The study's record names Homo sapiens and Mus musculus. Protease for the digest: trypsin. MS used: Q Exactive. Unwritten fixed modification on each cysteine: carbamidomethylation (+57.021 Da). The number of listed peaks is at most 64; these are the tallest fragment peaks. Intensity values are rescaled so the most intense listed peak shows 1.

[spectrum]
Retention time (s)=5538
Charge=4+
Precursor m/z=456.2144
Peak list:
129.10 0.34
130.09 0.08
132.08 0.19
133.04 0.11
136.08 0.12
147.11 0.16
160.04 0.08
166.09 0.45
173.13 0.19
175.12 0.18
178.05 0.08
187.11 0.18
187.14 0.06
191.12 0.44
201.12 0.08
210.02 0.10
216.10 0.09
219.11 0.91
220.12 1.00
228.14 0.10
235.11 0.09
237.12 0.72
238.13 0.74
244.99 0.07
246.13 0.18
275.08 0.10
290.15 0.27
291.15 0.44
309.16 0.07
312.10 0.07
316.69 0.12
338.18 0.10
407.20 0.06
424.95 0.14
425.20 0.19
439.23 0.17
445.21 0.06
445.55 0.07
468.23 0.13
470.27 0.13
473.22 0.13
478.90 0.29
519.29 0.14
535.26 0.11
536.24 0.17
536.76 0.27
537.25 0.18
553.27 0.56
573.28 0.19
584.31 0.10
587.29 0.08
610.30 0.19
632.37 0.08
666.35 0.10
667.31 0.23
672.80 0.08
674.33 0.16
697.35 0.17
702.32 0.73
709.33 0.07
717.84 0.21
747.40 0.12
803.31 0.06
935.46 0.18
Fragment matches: y1 at 147.11; y4 at 519.29; y5 at 632.37; y5(2+) at 316.69; y6 at 747.40; y8 at 935.46; y8(2+) at 468.23; y9(2+) at 536.76; y10(2+) at 610.30; y10(3+) at 407.20; y11(2+) at 667.31; y11(3+) at 445.21; y12(2+) at 717.84; y12(3+) at 478.90; b2 at 275.08; y1-H2O at 129.10; y1-NH3 at 130.09; y12-NH3(2+) at 709.33; imm C(cam) at 133.04; y11(3+)+i at 445.55
Putative peptide: NCLTNFHGMDLTRDK - firm, 99%
Mods: only the fixed ones; Bond coverage: 10 of 14; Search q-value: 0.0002; Precursor neutral mass: 1820.828 Da; Order taken from the database: N1-C2, G8-M9, T12-D14